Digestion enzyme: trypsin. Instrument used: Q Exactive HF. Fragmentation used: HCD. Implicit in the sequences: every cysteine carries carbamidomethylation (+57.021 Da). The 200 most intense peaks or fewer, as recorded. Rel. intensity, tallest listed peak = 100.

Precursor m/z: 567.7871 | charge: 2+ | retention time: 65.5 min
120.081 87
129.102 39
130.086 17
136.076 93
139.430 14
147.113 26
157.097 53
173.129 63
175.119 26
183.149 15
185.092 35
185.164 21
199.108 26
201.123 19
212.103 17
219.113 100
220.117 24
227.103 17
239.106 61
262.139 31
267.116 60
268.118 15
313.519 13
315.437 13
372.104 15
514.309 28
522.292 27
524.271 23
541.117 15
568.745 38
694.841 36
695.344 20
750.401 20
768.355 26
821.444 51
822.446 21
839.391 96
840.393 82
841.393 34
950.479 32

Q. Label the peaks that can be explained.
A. 147.113 -> y1 +K; 262.139 -> y2 +D; 522.292 -> y4 +FL; 750.401 -> y6 +LD; 821.444 -> y7 +A; 950.479 -> y8 +E; 524.271 -> y9++ +P; 185.092 -> b2 +SP; 129.102 -> y1-H2O; 130.086 -> y1-NH3; 157.097 -> a2; 120.081 -> Imm-F; 822.446 -> y7 isotope

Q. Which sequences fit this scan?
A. SPEALDFLDK (near certain)

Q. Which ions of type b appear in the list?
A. b2.